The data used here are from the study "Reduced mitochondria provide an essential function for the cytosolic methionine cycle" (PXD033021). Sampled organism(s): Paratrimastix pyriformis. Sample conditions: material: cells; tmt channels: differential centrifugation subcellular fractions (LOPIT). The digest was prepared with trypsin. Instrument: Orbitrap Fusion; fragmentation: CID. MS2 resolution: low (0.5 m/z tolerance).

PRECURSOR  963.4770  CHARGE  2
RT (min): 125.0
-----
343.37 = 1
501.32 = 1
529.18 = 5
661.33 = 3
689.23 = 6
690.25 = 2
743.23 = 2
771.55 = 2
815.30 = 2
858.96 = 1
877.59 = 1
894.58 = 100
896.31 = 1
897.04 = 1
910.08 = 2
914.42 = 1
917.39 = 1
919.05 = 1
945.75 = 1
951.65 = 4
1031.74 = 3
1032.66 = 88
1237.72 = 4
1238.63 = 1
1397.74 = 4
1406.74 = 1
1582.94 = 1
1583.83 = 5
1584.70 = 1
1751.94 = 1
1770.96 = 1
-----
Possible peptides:
- [+229.1629]-LGEC[+57.0215]PMDPGGYFVVR - 99%
PTMs: a TMT 6/10/11-plex tag on the N-terminus and carbamidomethylation on C4
Molecular formula: C83[13C]4H133N20[15N]O24S2
Precursor error: +0.8 ppm
Intensity explained: 84%
Bond coverage: 6 of 14
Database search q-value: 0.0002
From protein: DNA-directed RNA polymerase subunit beta (PAPYR_2188, A0ABQ8USS4)
Residues: 166-180
Organism: Paratrimastix pyriformis
Neutral mass: 1924.939 Da
Residues whose order the peaks leave open: G2-E3, P5-D7, P8-Y11, F12-V14
Identified fragments:
  343.37 b1+
  661.33 a4+
  894.58 y8+
  1032.66 b7+
  1237.72 y11+
  1238.63 y11+ isotope
  1397.74 y12+
  1406.74 b11+
  1583.83 y14+
  1584.70 y14+ isotope
  1751.94 b14+